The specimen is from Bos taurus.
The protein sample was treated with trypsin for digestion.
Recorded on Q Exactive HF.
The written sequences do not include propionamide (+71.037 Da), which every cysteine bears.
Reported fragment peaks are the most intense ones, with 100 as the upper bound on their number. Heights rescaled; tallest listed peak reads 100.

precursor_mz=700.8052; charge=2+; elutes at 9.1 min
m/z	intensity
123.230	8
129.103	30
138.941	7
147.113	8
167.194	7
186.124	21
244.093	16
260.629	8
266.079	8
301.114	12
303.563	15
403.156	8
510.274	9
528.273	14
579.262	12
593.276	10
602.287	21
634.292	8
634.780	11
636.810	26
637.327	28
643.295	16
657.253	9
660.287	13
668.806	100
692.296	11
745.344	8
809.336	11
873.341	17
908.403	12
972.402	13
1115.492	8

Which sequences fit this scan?
#1 DQGKVTDM(+15.99)ESM(+15.99)K	near certain

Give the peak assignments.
{"668.806": "p-CH4SO++", "129.103": "y1-H2O+", "873.341": "y7+", "244.093": "b2+", "643.295": "y11++", "528.273": "b5+", "972.402": "y8+", "579.262": "y10++", "301.114": "b3+", "908.403": "y8-CH4SO+", "809.336": "y7-CH4SO+", "692.296": "p-NH3++", "634.780": "y11-NH3++", "657.253": "y5+", "147.113": "y1+", "634.292": "y11-H2O++"}

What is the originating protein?
Phospholipase B-like 1 (PLBD1, Q9GL30), residues 437 to 448.

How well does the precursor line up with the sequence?
The m/z calculates to 700.8052, so the error is -0.1 ppm.

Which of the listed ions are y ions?
y1, y5, y7, y8, y10 and y11.